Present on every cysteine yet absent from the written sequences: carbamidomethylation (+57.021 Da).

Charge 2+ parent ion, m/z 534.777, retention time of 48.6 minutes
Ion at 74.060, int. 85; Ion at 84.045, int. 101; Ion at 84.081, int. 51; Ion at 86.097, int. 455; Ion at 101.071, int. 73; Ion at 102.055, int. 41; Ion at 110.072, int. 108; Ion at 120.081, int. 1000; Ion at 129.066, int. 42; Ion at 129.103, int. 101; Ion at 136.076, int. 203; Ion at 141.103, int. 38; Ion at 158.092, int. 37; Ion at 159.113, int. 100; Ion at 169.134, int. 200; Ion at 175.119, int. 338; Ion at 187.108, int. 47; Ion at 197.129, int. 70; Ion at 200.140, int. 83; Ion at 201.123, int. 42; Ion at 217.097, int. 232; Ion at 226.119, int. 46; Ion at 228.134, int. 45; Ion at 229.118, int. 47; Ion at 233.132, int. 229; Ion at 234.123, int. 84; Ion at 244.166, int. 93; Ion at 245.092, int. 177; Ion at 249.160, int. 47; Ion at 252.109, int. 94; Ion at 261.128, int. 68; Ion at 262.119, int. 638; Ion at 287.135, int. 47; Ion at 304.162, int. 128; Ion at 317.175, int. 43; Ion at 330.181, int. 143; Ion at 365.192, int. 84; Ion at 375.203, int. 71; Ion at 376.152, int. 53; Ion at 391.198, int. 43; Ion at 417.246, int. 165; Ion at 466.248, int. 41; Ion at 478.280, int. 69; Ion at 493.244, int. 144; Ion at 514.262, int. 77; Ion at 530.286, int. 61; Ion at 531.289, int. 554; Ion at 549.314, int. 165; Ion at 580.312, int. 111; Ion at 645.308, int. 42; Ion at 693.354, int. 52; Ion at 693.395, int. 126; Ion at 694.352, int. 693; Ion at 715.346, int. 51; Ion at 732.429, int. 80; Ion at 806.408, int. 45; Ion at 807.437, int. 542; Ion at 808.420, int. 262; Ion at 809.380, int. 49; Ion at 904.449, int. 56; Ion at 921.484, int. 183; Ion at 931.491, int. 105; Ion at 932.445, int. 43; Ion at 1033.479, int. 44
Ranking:
  FNLYNIER [secure, 99%]
Elemental formula: C49H73N13O14
Calculated monoisotopic mass: 1067.5400 Da
Share of listed intensity explained: 61%
Bond coverage: 7 of 7
Precursor neutral mass: 1067.539 Da
Order not shown by the fragments: none
Ion assignments:
84.05: Imm-E-H2O
86.10: Imm-L/I
102.06: Imm-E
120.08: Imm-F
136.08: Imm-Y
158.09: y1-NH3
175.12: y1
200.14: NL-CO internal
228.13: NL internal
234.12: a2
245.09: b2-NH3
262.12: b2
287.14: y2-NH3
304.16: y2
375.20: b3
391.20: NLY internal
417.25: y3
514.26: y4-NH3
531.29: y4
694.35: y5
807.44: y6
904.45: y7-NH3
921.48: y7

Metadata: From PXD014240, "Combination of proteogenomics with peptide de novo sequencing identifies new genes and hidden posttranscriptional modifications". Biological source: Sordaria macrospora. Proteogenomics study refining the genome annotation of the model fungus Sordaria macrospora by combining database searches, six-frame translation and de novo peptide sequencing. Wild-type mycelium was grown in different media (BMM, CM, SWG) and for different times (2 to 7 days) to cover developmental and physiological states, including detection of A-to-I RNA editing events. Protease: trypsin.